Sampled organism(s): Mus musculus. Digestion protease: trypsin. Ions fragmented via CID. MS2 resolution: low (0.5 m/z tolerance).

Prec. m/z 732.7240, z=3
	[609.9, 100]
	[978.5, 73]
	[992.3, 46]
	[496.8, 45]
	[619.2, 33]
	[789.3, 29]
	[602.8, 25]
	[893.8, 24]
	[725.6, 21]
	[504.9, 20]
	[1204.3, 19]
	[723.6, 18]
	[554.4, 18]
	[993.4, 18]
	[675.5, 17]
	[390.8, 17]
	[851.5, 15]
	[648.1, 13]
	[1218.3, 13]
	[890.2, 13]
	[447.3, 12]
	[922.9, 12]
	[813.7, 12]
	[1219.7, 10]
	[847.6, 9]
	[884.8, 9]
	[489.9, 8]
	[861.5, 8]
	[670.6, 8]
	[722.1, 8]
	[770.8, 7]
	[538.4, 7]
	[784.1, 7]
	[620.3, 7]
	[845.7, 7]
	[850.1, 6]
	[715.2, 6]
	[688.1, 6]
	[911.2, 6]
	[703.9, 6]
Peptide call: [+229.1629]-ASFLSDQPEPYLPFLSR
Assignment confidence: high, 90%
Also possible: none
Modified residues: a TMT 6/10/11-plex tag on the N-terminus
Chemical formula: C100[13C]4H155N22[15N]O29
Calculated mass: 2195.1466 Da
Backbone bonds with an ion: 7 of 16
Neutral mass: 2195.150 Da
Fragment matches:
  496.8 y8++
  538.4 b8++
  602.8 b9++
  609.9 y10++
  619.2 y5+
  620.3 y5+ iso1
  648.1 b4+
  715.2 y6-NH3+
  722.1 y12-H2O++
  723.6 b11-H2O++
  789.3 b12++
  850.1 b6+
  911.2 b14++
  978.5 b7+
  992.3 y8+
  993.4 y8+ iso1
  1204.3 b9+
  1218.3 y10+